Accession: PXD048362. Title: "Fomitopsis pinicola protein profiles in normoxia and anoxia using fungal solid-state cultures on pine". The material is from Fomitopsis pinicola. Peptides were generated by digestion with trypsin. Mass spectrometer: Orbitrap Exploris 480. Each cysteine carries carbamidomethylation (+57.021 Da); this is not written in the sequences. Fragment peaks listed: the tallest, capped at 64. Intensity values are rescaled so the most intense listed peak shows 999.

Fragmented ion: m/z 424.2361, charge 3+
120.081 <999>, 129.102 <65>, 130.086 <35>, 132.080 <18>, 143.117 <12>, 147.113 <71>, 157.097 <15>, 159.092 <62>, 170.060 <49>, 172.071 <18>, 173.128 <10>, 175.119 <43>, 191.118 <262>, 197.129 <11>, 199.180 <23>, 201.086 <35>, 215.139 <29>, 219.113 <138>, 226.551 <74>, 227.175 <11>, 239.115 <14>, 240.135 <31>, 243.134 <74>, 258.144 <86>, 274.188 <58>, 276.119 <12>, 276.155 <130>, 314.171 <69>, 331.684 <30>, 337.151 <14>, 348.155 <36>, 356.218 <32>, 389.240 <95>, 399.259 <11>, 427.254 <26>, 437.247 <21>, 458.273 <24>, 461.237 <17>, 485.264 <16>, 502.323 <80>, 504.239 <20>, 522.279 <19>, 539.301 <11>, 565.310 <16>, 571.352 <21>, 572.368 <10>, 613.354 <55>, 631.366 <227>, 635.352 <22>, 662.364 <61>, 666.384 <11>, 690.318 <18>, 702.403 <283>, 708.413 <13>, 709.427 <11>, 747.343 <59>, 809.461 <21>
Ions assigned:
ion	m/z
y1	175.119
y4	522.279
y5	635.352
y4-CH4SO	458.273
y5-CH4SO	571.352
y6-CH4SO	708.413
y7-CH4SO	809.461
y8-NH3²⁺	485.264
Peptide: LNGITHITVM[Oxidation]R
Chance of being right: 90%
Chemical formula: C54H95N17O16S
Theoretical neutral mass: 1269.6863 Da
Precursor error: +0.1 ppm
Intensity explained: 5%
Bonds covered: 3 of 10
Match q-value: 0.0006
Source protein: Cytochrome P450 (FOMPIDRAFT_132141, S8F2E8)
Position in protein: 354-364